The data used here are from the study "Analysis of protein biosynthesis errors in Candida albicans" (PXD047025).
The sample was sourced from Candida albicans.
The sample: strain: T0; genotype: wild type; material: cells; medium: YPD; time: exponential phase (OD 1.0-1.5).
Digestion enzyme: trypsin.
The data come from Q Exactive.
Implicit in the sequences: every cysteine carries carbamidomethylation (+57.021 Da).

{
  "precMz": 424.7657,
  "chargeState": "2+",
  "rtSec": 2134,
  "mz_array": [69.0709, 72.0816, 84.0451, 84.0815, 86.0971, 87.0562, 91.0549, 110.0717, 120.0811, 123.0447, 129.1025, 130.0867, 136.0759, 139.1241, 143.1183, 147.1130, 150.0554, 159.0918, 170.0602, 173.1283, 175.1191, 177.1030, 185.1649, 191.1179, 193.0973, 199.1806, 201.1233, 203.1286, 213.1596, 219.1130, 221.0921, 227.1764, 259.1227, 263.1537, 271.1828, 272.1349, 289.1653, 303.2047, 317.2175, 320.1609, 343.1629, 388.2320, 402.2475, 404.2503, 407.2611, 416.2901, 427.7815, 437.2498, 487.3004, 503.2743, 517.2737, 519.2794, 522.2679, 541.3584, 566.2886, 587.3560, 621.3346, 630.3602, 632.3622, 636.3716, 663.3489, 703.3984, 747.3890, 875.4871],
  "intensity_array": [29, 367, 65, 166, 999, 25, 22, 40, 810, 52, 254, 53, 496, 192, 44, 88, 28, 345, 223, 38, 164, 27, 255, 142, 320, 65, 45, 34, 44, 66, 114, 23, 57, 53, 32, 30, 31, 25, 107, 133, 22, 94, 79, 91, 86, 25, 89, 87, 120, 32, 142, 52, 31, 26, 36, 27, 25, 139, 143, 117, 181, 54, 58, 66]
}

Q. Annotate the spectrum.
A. [(147.1130, "y1"), (317.2175, "y3"), (416.2901, "y4"), (636.3716, "y6"), (213.1596, "b2"), (129.1025, "y1-H2O"), (130.0867, "y1-NH3"), (185.1649, "a2"), (320.1609, "internal-VGY"), (72.0816, "imm. V"), (84.0815, "imm. K-NH3"), (86.0971, "imm. L/I"), (136.0759, "imm. Y")]

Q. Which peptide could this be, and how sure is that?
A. IVGYVLGK
Probability: 90%
Looks chimeric with: FALDTGVK [z=2] - b2 219.1130, y3 303.2047, y4 404.2503, y5 519.2794, y6 632.3622, y7 703.3984